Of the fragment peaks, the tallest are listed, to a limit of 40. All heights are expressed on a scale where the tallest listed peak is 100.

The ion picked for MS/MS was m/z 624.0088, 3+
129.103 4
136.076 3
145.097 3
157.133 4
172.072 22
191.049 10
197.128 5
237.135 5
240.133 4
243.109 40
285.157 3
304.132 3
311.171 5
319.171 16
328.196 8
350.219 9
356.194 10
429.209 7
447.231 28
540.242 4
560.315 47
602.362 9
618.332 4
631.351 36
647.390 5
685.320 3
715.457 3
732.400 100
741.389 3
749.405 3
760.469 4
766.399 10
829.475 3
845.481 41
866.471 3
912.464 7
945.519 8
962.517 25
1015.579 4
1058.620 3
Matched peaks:
y3	319.171
y4	447.231
y5	560.315
y6	631.351
y7	732.400
y8	845.481
b2	172.072
b3	243.109
b4	356.194
b8	741.389
y15-NH3^2	749.405
a4	328.196
parent-NH3^3	618.332
int(LNG)	285.157
Suggested sequence: GNAIQGSLNGLITAIQSGR
Confidence: very strong, 99%
Mods: none
Chemical formula: C78H136N26O27
Calculated mass: 1869.0068 Da
Error: -1.2 ppm
Backbone bonds with an ion: 10 of 18
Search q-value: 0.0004
Protein match: Uncharacterized protein (NEMVEDRAFT_v1g239950, A7RQD5)
Organism: Nematostella vectensis
Observed mass: 1869.005 Da
Residues the ladder does not order: G1-N2, Q5-L8, N9-L11, S17-R19

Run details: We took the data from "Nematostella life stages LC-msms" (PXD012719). Source species: Nematostella vectensis. Proteins were digested with trypsin. Acquisition was done on Q Exactive. Where isotope peaks gave a fragment's charge, it was converted to its singly charged m/z.